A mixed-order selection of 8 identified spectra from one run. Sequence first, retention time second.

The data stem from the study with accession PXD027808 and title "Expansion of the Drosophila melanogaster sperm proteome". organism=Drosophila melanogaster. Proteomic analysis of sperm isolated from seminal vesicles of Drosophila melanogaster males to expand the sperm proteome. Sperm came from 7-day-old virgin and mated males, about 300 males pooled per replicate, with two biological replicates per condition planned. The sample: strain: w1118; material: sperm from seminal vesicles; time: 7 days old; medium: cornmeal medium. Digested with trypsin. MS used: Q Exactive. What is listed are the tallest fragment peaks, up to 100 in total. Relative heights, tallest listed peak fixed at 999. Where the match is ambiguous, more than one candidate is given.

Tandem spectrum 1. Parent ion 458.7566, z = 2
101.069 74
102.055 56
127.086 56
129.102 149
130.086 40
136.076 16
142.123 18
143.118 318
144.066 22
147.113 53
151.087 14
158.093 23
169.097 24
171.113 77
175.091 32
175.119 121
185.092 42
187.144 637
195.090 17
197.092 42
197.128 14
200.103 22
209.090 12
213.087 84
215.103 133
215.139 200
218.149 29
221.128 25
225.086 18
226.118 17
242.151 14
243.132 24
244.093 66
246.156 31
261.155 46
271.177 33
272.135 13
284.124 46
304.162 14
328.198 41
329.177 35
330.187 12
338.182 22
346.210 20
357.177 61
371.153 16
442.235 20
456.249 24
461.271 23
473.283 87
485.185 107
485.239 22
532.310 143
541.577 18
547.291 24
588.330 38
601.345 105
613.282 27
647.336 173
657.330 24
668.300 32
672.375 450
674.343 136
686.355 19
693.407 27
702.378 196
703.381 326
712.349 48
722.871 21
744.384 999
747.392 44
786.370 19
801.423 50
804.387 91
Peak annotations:
147.11,y1 +K
218.15,y2 +A
346.21,y3 +Q
588.33,y5 +EI
702.38,y6 +N
215.14,b2 +TL
329.18,b3 +N
129.10,y1-H2O
130.09,y1-NH3
328.20,y3-H2O
197.13,b2-H2O
187.14,a2
357.18,int. LNE
102.06,Imm-E
Putative peptide: TLNEIQAK
Estimated confidence: very high, 98%
Retention time: 33.5 min

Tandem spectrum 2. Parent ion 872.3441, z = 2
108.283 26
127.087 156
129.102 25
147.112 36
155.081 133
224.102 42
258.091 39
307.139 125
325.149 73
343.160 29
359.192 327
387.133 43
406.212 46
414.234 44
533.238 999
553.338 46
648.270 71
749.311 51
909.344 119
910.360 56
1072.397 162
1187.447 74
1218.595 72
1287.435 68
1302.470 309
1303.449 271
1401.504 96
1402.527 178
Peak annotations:
147.11,y1 +K
533.24,y4 +PC[+57.0215]E
648.27,y5 +D
749.31,y6 +T
909.34,y7 +C[+57.0215]
1072.40,y8 +Y
1187.45,y9 +D
1302.47,y10 +D
1401.50,y11 +V
155.08,b2 +GP
343.16,b4 +ST
129.10,y1-H2O
224.10,b3-H2O
325.15,b4-H2O
127.09,a2
258.09,int. PC[+57.0215]
387.13,int. PC[+57.0215]E
Putative peptide: GPSTVDDYC[+57.0215]TDPC[+57.0215]EK
Estimated confidence: very high, 99%
Retention time: 42.3 min

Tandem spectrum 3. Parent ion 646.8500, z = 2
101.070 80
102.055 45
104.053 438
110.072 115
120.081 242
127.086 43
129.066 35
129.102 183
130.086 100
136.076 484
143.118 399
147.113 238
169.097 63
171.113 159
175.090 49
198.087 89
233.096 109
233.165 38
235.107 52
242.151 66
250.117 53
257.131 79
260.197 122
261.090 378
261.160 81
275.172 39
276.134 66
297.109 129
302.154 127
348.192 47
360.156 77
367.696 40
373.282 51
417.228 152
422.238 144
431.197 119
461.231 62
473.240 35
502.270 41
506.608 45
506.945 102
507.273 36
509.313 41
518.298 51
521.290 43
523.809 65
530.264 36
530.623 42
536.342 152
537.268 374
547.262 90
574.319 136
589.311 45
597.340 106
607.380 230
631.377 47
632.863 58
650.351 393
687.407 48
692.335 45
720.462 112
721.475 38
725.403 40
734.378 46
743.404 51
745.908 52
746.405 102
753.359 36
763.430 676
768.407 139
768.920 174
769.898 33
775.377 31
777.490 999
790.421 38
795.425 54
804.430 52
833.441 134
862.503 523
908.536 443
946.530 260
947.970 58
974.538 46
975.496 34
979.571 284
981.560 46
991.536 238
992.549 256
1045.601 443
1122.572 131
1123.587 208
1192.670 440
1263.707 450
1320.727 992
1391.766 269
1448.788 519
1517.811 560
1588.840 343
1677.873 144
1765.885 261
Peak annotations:
147.11,y1 +K
275.17,y2 +Q
422.24,y3 +F
537.27,y4 +D
650.35,y5 +L
763.43,y6 +L
862.50,y7 +V
171.11,b2 +GI
302.15,b3 +M
431.20,b4 +E
530.26,b5 +V
129.10,y1-H2O
130.09,y1-NH3
746.41,y6-NH3
143.12,a2
502.27,a5
360.16,int. MEV
473.24,int. IMEV
101.07,Imm-Q
102.06,Imm-E
104.05,Imm-M
120.08,Imm-F
Putative peptide: GIMEVLLDFQK
Estimated confidence: very high, 99%
Retention time: 94.9 min

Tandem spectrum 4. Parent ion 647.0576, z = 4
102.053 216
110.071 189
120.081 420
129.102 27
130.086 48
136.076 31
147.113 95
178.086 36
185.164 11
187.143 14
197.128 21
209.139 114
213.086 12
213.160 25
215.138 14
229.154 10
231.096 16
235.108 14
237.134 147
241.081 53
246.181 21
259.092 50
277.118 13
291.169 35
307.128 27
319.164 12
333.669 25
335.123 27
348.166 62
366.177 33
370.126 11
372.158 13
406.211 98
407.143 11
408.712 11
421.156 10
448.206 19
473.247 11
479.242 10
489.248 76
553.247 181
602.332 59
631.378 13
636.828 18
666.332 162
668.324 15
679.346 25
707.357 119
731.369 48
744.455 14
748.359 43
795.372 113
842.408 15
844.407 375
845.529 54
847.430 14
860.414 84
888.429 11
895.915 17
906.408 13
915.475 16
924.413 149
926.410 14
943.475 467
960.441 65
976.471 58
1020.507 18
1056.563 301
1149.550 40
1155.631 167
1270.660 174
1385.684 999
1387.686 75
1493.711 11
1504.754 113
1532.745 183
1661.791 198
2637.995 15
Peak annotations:
147.11,y1 +K
246.18,y2 +V
406.21,y3 +C[+57.0215]
553.25,y4 +M[+15.9949]
666.33,y5 +I
333.67,y5^2
795.37,y6 +E
924.41,y7 +E
237.13,b2 +HV
366.18,b3 +E
707.36,b6 +PLM
844.41,b7 +H
943.48,b8 +V
1056.56,b9 +I
1155.63,b10 +V
1270.66,b11 +D
1385.68,b12 +D
1532.75,b13 +F
1661.79,b14 +E
895.92,b15^2 +E
960.44,b16^2 +E
129.10,y1-H2O
130.09,y1-NH3
229.15,y2-NH3
489.25,y4-CH4SO
602.33,y5-CH4SO
731.37,y6-CH4SO
860.41,y7-CH4SO
906.41,y7-H2O
348.17,b3-H2O
209.14,a2
1504.75,a13
185.16,int. VI-CO
213.16,int. VI
231.10,int. EE-CO
241.08,int. EE-H2O
259.09,int. EE
277.12,int. FE
407.14,int. M[+15.9949]C[+57.0215]V
421.16,int. IM[+15.9949]C[+57.0215]
479.24,int. PLMH
110.07,Imm-H
120.08,Imm-F
Putative peptide: HVEPLMHVIVDDFEEEIM[+15.9949]C[+57.0215]VK
Estimated confidence: very high, 99%
Retention time: 95.7 min

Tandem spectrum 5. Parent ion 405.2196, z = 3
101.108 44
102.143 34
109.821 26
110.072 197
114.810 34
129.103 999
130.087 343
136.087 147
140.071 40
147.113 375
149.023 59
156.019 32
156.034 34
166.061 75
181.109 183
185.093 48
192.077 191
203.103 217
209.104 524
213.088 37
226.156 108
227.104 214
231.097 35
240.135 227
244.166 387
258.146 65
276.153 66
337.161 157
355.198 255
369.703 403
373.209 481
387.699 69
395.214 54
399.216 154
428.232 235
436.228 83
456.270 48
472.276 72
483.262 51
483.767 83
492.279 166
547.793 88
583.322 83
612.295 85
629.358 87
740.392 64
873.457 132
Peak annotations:
147.11,y1 +K
244.17,y2 +P
373.21,y3 +E
629.36,y5 +KQ
428.23,y7^2 +PE
492.28,y8^2 +K
231.10,b2 +TE
129.10,y1-H2O
130.09,y1-NH3
226.16,y2-H2O
355.20,y3-H2O
483.26,y4-H2O
740.39,y6-H2O
483.77,y8-NH3^2
547.79,y9-H2O^2
213.09,b2-H2O
203.10,a2
399.22,parent-H2O^3
227.10,int. PE
240.14,int. EK-H2O
258.15,int. EK
612.30,int. PEKQE
101.11,Imm-K
Putative peptide: TEKPEKQEPK
Estimated confidence: very high, 99%
Retention time: 20.3 min

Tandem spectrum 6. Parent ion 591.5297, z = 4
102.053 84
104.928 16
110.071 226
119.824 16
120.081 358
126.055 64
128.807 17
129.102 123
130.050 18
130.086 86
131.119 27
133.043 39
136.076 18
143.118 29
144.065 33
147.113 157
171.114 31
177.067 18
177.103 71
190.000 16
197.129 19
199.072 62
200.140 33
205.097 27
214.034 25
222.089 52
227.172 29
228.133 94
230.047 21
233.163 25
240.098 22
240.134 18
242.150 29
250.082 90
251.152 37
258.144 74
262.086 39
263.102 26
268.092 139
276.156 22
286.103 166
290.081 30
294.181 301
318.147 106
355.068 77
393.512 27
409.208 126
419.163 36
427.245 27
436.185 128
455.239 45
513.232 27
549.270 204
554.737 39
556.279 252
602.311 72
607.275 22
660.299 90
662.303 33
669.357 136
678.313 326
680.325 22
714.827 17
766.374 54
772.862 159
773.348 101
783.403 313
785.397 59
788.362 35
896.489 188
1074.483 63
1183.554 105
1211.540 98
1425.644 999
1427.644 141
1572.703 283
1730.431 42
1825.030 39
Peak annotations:
147.11,y1 +K
276.16,y2 +E
436.19,y3 +C[+57.0215]
549.27,y4 +L
678.31,y5 +E
205.10,b2 +GF
455.24,b4 +LH
602.31,b5 +F
1074.48,b9
1211.54,b10 +H
1425.64,b12 +VD
1572.70,b13 +F
129.10,y1-H2O
130.09,y1-NH3
258.14,y2-H2O
419.16,y3-NH3
660.30,y5-H2O
177.10,a2
427.25,a4
1183.55,a10
251.15,int. LH
262.09,int. C[+57.0215]E-CO
263.10,int. DF
290.08,int. C[+57.0215]E
102.05,Imm-E
110.07,Imm-H
120.08,Imm-F
133.04,Imm-C(cam)
Putative peptide: GFLHFIDEDHVDFLELC[+57.0215]EK
Estimated confidence: very high, 99%
Retention time: 88.7 min

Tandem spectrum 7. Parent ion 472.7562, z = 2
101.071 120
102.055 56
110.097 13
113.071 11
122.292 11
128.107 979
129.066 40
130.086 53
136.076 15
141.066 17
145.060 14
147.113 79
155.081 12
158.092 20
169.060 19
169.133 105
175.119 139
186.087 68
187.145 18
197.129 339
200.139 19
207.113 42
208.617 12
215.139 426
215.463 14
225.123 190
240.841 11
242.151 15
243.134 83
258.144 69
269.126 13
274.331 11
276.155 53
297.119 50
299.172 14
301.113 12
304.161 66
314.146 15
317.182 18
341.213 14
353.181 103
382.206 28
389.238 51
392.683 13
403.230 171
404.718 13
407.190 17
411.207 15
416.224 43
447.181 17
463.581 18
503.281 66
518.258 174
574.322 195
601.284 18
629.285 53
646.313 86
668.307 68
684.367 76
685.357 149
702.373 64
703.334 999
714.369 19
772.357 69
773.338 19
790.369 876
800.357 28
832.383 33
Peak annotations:
147.11,y1 +K
276.16,y2 +E
389.24,y3 +I
503.28,y4 +N
574.32,y5 +A
702.37,y6 +Q
243.13,b2 +EL
130.09,y1-NH3
258.14,y2-H2O
684.37,y6-H2O
685.36,y6-NH3
225.12,b2-H2O
353.18,b3-H2O
102.06,a1
215.14,a2
299.17,int. ANI
314.15,int. QAN
101.07,Imm-Q
Putative peptide: ELQANIEK
Estimated confidence: very high, 99%
Retention time: 34.3 min

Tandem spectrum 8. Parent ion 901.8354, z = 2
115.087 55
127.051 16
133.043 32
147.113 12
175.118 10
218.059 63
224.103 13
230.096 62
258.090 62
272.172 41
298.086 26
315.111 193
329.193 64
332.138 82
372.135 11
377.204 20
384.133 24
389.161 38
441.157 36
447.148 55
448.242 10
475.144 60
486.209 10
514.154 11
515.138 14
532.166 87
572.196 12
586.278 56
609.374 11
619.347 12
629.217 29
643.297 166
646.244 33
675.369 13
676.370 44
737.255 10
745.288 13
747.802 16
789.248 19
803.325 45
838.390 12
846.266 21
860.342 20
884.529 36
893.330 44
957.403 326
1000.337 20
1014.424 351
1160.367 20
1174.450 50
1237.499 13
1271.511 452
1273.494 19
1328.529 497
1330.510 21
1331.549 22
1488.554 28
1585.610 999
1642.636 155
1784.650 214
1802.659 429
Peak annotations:
175.12,y1 +R
272.17,y2 +P
329.19,y3 +G
586.28,y5 +PC[+57.0215]
643.30,y6 +G
803.33,y7 +C[+57.0215]
860.34,y8 +G
957.40,y9 +P
1014.42,y10 +G
1174.45,y11 +C[+57.0215]
1271.51,y12 +P
1328.53,y13 +G
1488.55,y14 +C[+57.0215]
1585.61,y15 +P
1642.64,y16 +G
218.06,b2 +C[+57.0215]G
315.11,b3 +P
475.14,b4 +C[+57.0215]
532.17,b5 +G
629.22,b6 +P
789.25,b7 +C[+57.0215]
846.27,b8 +G
1000.34,b10 +PG
1160.37,b11 +C[+57.0215]
514.15,b5-H2O
133.04,a1
447.15,a4
893.33,parent-NH3^2
1802.66,parent
230.10,int. PC[+57.0215]-CO
258.09,int. PC[+57.0215]
372.14,int. GPC[+57.0215]G
572.20,int. PC[+57.0215]GPC[+57.0215]
Putative peptide: C[+57.0215]GPC[+57.0215]GPC[+57.0215]GPGC[+57.0215]GPC[+57.0215]GPR
Estimated confidence: very high, 99%
Retention time: 45.0 min